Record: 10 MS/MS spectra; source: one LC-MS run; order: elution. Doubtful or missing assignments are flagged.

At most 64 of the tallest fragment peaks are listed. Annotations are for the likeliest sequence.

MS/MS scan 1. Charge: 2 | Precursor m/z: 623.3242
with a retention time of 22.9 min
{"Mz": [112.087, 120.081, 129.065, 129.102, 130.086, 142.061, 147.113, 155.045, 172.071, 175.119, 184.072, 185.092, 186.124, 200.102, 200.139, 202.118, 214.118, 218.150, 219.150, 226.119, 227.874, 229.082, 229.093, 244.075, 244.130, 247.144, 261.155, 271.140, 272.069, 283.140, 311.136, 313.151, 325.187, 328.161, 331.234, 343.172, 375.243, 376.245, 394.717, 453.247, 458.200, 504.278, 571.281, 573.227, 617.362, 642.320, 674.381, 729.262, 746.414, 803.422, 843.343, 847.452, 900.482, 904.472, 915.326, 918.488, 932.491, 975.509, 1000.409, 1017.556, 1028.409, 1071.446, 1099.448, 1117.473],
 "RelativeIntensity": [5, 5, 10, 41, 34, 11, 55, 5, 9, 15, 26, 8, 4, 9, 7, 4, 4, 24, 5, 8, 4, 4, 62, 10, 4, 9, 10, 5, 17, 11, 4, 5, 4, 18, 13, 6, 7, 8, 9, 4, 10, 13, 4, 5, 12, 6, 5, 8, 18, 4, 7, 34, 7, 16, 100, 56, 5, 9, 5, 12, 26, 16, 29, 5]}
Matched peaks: imm. R-NH3 at 112.087 | y1 at 175.119 | b2 at 229.093 | b3-NH3 at 311.136 | b3 at 328.161 | y4 at 504.278 | y5 at 617.362 | y7 at 847.452 | y8-H2O at 900.482 | y8 at 918.488 | y9 at 1017.556
Candidate: (cam)-GNVATEISIER (about even, 40%) / something else (about even, 60%)
Observed mass: 1244.634 Da

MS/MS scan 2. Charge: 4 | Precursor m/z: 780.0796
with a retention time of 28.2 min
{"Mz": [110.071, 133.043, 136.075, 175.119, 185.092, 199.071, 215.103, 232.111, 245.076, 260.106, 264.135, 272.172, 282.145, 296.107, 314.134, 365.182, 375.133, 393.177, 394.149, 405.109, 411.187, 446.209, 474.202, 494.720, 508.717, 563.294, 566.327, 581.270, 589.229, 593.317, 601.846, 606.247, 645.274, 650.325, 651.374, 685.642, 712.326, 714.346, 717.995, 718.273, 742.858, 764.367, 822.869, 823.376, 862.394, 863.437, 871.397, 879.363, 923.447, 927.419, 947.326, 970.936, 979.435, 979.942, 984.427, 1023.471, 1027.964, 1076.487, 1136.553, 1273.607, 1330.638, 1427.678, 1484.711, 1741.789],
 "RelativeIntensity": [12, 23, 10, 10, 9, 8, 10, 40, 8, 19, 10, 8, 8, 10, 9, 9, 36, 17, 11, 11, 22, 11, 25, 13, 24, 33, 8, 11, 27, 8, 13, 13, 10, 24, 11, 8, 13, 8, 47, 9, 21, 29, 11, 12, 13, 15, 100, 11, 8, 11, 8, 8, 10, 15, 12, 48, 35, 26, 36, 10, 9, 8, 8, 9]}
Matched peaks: imm. H at 110.071 | a1 at 133.043 | y1 at 175.119 | SP internal at 185.092 | VD internal at 215.103 | a2 at 232.111 | DE internal at 245.076 | b2 at 260.106 | SPP-H2O internal at 264.135 | SPP internal at 282.145 | PSE internal at 314.134 | b3 at 375.133 | DEC(cam) internal at 405.109 | PPSE internal at 411.187 | a4 at 446.209 | b4 at 474.202 | y5 at 563.294 | y16^3+ at 581.270 | b5 at 589.229 | PC(cam)GPGH internal at 606.247 | y6 at 650.325 | y19^3+ at 685.642 | y13^2+ at 714.346 | y20^3+ at 717.995 | b6 at 718.273 | y14^2+ at 742.858 | y7 at 764.367 | y15^2+ at 822.869 | y15^2+ 13C at 823.376 | y16-H2O^2+ at 862.394 | y8 at 863.437 | y16^2+ at 871.397 | b8-H2O at 947.326 | y18^2+ at 979.435 | y18^2+ 13C at 979.942 | y9 at 1023.471 | y19^2+ at 1027.964 | y20^2+ at 1076.487 | y10 at 1136.553 | y11 at 1273.607 | y12 at 1330.638 | y13 at 1427.678 | y14 at 1484.711 | y16 at 1741.789
Candidate: C(cam)VDVDEC(cam)SPPSEPC(cam)GPGHLC(cam)VNSPGSFR at M+1 (almost certain, 99%)
Bonds covered: 21 of 27; Observed mass: 3116.289 Da (M+1 peak)

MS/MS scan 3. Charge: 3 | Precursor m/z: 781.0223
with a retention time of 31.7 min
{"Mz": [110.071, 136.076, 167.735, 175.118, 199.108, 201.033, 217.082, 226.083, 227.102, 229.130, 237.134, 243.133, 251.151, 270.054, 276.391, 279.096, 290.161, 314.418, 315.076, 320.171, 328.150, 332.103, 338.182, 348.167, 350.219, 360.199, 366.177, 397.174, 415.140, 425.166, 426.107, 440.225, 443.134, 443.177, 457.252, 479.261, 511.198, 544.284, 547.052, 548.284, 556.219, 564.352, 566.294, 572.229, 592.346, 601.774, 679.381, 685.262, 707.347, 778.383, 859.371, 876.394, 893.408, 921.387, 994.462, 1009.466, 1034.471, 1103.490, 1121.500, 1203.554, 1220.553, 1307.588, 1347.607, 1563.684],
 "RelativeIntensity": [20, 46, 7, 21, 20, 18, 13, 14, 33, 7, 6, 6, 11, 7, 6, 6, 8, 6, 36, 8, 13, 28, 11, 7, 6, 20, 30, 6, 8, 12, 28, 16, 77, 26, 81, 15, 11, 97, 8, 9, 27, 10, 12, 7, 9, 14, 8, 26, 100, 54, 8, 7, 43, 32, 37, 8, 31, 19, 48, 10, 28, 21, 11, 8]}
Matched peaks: imm. H at 110.071 | imm. Y at 136.076 | y1 at 175.118 | PE-CO internal at 199.108 | b2 at 201.033 | TD internal at 217.082 | PE internal at 227.102 | y4^2+ at 229.130 | VH internal at 237.134 | LE internal at 243.133 | HL internal at 251.151 | b3 at 315.076 | HLS-H2O internal at 320.171 | PET internal at 328.150 | HLS internal at 338.182 | EVH-H2O internal at 348.167 | VHL internal at 350.219 | y3 at 360.199 | EVH internal at 366.177 | a4 at 415.140 | b4-NH3 at 426.107 | y4-NH3 at 440.225 | b4 at 443.134 | PETD internal at 443.177 | y4 at 457.252 | LEVH internal at 479.261 | y5 at 544.284 | b5 at 556.219 | y11-H2O^2+ at 601.774 | b6 at 685.262 | y6 at 707.347 | y7 at 778.383 | y8 at 893.408 | b8 at 921.387 | y9 at 994.462 | b9 at 1034.471 | b10-H2O at 1103.490 | b10 at 1121.500 | y11 at 1220.553 | y12 at 1307.588 | b12 at 1347.607 | b14 at 1563.684
Candidate: C(pyrocam)GNQLEVHLSPETDAYSPGQR (more likely than not, 75%) / something else (less likely, 25%)
Observed mass: 2340.045 Da

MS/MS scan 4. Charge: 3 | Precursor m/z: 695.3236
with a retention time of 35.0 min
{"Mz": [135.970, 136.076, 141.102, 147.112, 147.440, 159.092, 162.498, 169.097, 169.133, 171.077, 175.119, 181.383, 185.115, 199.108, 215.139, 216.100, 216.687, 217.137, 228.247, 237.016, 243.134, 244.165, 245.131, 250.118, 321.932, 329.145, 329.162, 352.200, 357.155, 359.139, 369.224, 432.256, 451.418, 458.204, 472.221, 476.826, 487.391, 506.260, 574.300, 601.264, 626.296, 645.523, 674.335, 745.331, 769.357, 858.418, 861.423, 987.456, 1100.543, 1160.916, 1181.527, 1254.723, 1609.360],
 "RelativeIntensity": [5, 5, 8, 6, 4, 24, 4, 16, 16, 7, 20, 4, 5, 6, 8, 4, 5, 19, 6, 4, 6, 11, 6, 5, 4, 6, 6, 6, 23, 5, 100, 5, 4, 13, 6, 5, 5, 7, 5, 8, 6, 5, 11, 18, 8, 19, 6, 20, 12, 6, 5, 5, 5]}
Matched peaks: PA-CO internal at 141.102 | imm. W at 159.092 | PA internal at 169.097 | b2 at 171.077 | y1 at 175.119 | y3^2+ at 185.115 | TP internal at 199.108 | IT internal at 215.139 | IE internal at 243.134 | a3 at 329.162 | y3-NH3 at 352.200 | b3 at 357.155 | PTC(cam) internal at 359.139 | y3 at 369.224 | b4 at 458.204 | PTC(cam)I internal at 472.221 | PTC(cam)IE internal at 601.264 | b6 at 626.296 | y6 at 745.331 | y7 at 858.418 | y8 at 987.456 | y9 at 1100.543
Candidate: (+26)-SGWTPAPTC(cam)IEITC(cam)DPPR (highly likely, 85%) / something else (less likely, 15%)
Precursor mass error: -0.6 ppm; Bonds covered: 10 of 17; Observed mass: 2082.949 Da

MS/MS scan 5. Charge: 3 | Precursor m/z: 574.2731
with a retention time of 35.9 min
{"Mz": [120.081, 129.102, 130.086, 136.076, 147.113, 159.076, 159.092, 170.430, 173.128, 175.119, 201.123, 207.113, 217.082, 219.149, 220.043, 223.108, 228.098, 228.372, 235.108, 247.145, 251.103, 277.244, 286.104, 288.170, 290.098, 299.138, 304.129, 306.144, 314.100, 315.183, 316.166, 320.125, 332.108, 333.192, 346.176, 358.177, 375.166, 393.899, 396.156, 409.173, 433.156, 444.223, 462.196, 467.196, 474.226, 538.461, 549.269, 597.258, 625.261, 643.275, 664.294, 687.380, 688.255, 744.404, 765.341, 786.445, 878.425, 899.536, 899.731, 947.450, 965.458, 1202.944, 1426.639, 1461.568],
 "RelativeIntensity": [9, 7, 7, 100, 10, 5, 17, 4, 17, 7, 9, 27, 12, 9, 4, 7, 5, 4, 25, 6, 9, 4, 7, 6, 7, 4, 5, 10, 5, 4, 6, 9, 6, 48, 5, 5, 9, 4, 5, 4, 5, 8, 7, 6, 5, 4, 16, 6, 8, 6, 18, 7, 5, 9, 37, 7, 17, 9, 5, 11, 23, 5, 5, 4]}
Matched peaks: none made
Candidate: not identified
Observed mass: 1719.797 Da

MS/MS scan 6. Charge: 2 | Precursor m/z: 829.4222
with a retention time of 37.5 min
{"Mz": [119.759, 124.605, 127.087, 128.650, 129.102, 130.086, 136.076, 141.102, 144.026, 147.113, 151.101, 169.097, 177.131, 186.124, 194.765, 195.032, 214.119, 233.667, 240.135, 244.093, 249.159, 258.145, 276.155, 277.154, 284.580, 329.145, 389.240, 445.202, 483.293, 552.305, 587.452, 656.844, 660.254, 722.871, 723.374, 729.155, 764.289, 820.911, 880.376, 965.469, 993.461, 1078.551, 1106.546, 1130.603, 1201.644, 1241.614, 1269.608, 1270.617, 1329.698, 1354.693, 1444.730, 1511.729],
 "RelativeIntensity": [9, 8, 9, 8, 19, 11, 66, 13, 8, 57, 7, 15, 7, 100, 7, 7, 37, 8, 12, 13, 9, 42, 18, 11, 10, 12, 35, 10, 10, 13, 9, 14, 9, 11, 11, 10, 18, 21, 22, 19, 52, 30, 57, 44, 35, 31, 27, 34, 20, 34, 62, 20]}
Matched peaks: none made
Candidate: no reliable match
Observed mass: 1656.830 Da

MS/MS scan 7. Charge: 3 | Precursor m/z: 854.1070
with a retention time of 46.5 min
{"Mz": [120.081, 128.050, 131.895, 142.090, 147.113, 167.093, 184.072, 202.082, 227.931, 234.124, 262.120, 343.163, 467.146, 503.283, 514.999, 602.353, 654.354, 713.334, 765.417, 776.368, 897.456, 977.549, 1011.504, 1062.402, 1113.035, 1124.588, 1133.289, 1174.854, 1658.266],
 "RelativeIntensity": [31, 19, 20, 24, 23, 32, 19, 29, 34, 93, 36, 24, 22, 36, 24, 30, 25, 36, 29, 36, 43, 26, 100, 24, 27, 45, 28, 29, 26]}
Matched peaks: imm. F at 120.081 | y1 at 147.113 | NS-H2O internal at 184.072 | NS internal at 202.082 | a2 at 234.124 | b2 at 262.120 | VQD internal at 343.163 | y4 at 503.283 | y5 at 602.353 | b6 at 713.334 | y6 at 765.417 | b8 at 897.456 | b9 at 1011.504 | b10 at 1124.588
Candidate: NFVASH(cam)IANILNSEDLYVQDLK (less likely, 35%) / something else (more likely than not, 65%)
Observed mass: 2559.299 Da

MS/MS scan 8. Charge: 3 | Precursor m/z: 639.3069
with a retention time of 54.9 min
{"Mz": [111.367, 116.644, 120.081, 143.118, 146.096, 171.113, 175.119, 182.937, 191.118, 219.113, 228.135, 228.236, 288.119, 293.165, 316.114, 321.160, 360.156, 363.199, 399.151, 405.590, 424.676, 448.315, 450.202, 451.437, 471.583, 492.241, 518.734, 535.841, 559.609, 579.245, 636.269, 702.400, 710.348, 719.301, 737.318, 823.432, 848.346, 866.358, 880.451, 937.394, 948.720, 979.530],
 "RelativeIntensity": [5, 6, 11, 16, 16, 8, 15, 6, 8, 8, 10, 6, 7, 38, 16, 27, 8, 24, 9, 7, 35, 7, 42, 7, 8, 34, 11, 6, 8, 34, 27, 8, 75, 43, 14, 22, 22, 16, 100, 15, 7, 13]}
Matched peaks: imm. F at 120.081 | AV-CO internal at 143.118 | a1 at 146.096 | AV internal at 171.113 | y1 at 175.119 | AF-CO internal at 191.118 | AF internal at 219.113 | AVG internal at 228.135 | EGT internal at 288.119 | a2 at 293.165 | EEG internal at 316.114 | b2 at 321.160 | y3 at 363.199 | b3 at 450.202 | y4 at 492.241 | b4 at 579.245 | b5 at 636.269 | y6 at 710.348 | b6-H2O at 719.301 | b6 at 737.318 | y7 at 823.432 | b7-H2O at 848.346 | b7 at 866.358 | y8 at 880.451 | b8 at 937.394 | y9 at 979.530
Candidate: (+26)-FFEEGTEAVGLAFESTR (highly likely, 85%) / something else (less likely, 15%)
Precursor mass error: -0.6 ppm; Bonds covered: 13 of 16; Observed mass: 1914.899 Da

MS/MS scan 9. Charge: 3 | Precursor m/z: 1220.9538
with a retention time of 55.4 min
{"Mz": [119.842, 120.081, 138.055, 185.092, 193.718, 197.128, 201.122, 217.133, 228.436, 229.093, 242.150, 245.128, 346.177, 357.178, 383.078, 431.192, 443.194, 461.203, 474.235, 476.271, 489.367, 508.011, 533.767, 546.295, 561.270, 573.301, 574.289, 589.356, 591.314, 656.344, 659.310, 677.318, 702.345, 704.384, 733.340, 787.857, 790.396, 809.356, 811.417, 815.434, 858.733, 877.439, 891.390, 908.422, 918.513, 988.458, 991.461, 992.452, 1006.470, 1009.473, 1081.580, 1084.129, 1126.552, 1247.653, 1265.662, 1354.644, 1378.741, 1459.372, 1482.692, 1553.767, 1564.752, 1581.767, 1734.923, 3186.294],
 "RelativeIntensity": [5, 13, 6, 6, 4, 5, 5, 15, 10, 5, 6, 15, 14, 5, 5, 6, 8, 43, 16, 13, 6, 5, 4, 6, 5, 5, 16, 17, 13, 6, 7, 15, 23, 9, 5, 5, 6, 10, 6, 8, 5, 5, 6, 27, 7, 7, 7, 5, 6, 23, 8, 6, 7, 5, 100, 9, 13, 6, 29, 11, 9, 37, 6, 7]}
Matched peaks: imm. F at 120.081 | PS internal at 185.092 | VP internal at 197.128 | SI internal at 201.122 | PF-CO internal at 217.133 | b2 at 229.093 | LQ internal at 242.150 | PF internal at 245.128 | PTF internal at 346.177 | DLQ internal at 357.178 | PFTD internal at 461.203 | PTFQ internal at 474.235 | y4 at 476.271 | PTFQV internal at 573.301 | PFTDL internal at 574.289 | y5 at 589.356 | PSYTLD internal at 677.318 | PFTDLQ internal at 702.345 | y6 at 704.384 | b13-NH3^2+ at 733.340 | b7 at 809.356 | b8-NH3 at 891.390 | b8 at 908.422 | y8 at 918.513 | b9-H2O at 991.461 | b9-NH3 at 992.452 | b9 at 1009.473 | y9 at 1081.580 | y11-H2O at 1247.653 | y11 at 1265.662 | b12 at 1354.644 | y12 at 1378.741 | b13 at 1482.692 | a14 at 1553.767 | b14-NH3 at 1564.752 | b14 at 1581.767 | y15 at 1734.923
Candidate: NNQN(deam)SIHVTPTFQVPFTDLQIPSYTLDLSEIK (more likely than not, 75%) / NNQ(deam)NSIHVTPTFQVPFTDLQIPSYTLDLSEIK (less likely, 5%) / NN(deam)QNSIHVTPTFQVPFTDLQIPSYTLDLSEIK (less likely, 5%) / something else (less likely, 15%)
Same sequence; the site is what is uncertain.
Observed mass: 3659.840 Da

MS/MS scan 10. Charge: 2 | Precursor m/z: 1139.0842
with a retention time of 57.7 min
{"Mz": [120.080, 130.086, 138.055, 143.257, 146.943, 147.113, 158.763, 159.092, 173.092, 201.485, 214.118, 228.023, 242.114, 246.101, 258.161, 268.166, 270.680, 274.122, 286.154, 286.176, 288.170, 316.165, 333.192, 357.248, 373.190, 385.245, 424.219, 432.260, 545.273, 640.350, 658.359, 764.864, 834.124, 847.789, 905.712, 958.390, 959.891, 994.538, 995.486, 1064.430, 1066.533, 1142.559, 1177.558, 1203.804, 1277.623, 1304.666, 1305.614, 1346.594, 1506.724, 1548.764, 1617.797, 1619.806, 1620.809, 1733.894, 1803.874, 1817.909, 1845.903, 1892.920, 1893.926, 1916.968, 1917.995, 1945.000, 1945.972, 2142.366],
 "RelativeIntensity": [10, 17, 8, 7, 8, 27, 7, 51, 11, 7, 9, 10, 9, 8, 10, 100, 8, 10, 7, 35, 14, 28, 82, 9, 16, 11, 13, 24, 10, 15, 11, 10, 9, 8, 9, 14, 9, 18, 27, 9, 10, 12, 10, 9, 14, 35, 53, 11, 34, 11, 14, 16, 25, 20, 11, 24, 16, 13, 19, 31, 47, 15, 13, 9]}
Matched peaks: imm. F at 120.080 | y1-NH3 at 130.086 | y1 at 147.113 | imm. W at 159.092 | b2 at 173.092 | PGS internal at 242.114 | VW-CO internal at 258.161 | b3-H2O at 268.166 | C(cam)L internal at 274.122 | VW internal at 286.154 | b3 at 286.176 | y2-NH3 at 316.165 | y2 at 333.192 | a4 at 357.248 | LVC(cam) internal at 373.190 | b4 at 385.245 | y3 at 432.260 | b5 at 545.273 | b6-H2O at 640.350 | b6 at 658.359 | b9 at 995.486 | b10 at 1142.559 | a11 at 1277.623 | b11 at 1305.614 | y13 at 1506.724 | y14 at 1619.806 | y14 13C at 1620.809 | a17 at 1817.909 | b17 at 1845.903 | y16 at 1892.920 | y16 13C at 1893.926
Candidate: ATLVC(cam)LISDFYPGSVTVVWK with a sodium ion in place of a proton (+21.982 Da) (unlocalised) (highly likely, 90%)
Observed mass: 2276.154 Da

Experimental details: Enzyme: trypsin. Instrument = Q Exactive.